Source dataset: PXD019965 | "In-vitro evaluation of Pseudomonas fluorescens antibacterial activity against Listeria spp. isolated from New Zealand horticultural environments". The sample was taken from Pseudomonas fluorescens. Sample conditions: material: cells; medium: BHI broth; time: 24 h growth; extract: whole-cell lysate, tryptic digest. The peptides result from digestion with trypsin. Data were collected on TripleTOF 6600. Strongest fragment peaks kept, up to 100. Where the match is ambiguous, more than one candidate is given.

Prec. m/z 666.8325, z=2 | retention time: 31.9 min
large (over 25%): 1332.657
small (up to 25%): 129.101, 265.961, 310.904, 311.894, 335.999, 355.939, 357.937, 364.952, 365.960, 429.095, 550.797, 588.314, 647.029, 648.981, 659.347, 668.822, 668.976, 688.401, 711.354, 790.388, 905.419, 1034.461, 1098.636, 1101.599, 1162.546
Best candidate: VAKEDMAAENVR
How sure: 99%
Also possible: none close
PTMs: none
Formula: C54H93N17O20S
Calculated mass: 1331.6503 Da
Source protein: Cysteine desulfurase IscS (iscS, Q3K7A5)
Protein positions: 258-269
Species: Pseudomonas fluorescens
Order taken from the database: V1-A2, A8-R12
Ions assigned: 588.314: y5, 659.347: y6, 790.388: y7, 905.419: y8, 1034.461: y9, 1162.546: y10, 1332.657: precursor